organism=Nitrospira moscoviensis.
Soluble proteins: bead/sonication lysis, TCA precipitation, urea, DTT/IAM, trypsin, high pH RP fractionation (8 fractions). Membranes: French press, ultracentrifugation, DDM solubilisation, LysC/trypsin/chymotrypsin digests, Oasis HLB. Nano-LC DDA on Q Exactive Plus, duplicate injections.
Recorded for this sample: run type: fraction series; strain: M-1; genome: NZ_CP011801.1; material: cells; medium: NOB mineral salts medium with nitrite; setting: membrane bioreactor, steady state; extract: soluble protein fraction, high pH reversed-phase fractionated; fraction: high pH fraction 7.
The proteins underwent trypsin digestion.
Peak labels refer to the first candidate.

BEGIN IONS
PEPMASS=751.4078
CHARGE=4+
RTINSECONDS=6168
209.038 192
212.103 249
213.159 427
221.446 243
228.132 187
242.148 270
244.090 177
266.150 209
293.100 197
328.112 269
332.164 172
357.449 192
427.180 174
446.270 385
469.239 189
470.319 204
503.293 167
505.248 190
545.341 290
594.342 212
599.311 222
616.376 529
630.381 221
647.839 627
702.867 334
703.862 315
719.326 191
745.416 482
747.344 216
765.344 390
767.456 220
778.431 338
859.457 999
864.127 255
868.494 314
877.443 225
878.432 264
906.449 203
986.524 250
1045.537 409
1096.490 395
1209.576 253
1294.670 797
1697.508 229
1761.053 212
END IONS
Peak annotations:
| m/z | ion |
|---|---|
| 213.159 | b2 |
| 328.112 | internal PDD |
| 427.180 | internal PDDV |
| 446.270 | y4 |
| 599.311 | y11^2+ |
| 647.839 | y12^2+ |
| 702.867 | y13-H2O^2+ |
| 767.456 | y7 |
| 859.457 | y16-H2O^2+ |
| 868.494 | y8 |
| 1294.670 | y12 |
Top hit: VLLELANLTNEGISLQPDDVTHALSALR (probable, 90%)
Chemical formula: C131H220N36O44; Intensity explained: 35%; Protein: PhoH-like protein (ybeZ, A0A0K2GJL4)